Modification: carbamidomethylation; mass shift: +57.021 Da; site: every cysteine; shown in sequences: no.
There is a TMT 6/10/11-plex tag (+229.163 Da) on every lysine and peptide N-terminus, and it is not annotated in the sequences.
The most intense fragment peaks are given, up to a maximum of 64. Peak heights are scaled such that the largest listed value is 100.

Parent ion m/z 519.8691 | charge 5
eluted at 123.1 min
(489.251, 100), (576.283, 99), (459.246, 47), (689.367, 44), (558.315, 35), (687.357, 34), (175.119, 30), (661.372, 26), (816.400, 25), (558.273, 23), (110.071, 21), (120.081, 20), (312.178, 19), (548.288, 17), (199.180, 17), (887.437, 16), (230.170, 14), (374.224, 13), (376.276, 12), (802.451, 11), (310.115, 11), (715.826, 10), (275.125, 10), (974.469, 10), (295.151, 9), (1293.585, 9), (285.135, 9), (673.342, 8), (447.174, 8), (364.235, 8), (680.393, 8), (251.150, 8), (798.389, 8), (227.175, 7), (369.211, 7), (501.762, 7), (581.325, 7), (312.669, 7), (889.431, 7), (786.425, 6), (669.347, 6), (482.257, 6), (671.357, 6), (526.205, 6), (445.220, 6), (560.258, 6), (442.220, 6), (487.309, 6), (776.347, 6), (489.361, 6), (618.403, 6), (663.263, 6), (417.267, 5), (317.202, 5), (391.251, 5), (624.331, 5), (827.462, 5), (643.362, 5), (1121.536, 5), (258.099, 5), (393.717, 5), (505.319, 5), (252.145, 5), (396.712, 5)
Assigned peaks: 110.071 [H immonium], 120.081 [F immonium], 175.119 [y1+], 199.180 [internal LL-CO], 227.175 [internal LL], 230.170 [intact tag], 251.150 [internal LH], 275.125 [internal HH], 285.135 [internal FH], 295.151 [y2-NH3+], 310.115 [internal HGD], 312.178 [y2+], 317.202 [b1+], 364.235 [internal LLH], 374.224 [b2+], 442.220 [y3-NH3+], 447.174 [internal HHGD], 459.246 [y3+], 489.251 [b3+], 548.288 [a4+], 558.273 [b4-H2O+], 558.315 [y4+], 576.283 [b4+], 661.372 [a5+], 669.347 [y5-H2O+], 671.357 [b5-H2O+], 687.357 [y5+], 689.367 [b5+], 715.826 [y12++], 798.389 [y6-H2O+], 802.451 [b6+], 816.400 [y6+], 887.437 [y7+], 974.469 [y8+], 1121.536 [y9+], 1293.585 [y11+]
First choice: SGDSLLLLHHGDFSAEEVFHR
Match confidence: 0.99
PTMs: only the fixed ones; Molecular formula: C113[13C]4H176N31[15N]O35; Matched intensity: 81%; Bonds covered: 17 of 20; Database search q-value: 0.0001

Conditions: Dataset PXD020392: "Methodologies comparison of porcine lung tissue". organism=Sus scrofa domesticus. Sample details: material: lung tissue; tmt mix: control and hydrogen sulfide inhalation lung samples; fraction: fraction 4. Protease for the digest: trypsin. Spectra were acquired by HCD fragmentation; the instrument was Orbitrap Fusion Lumos.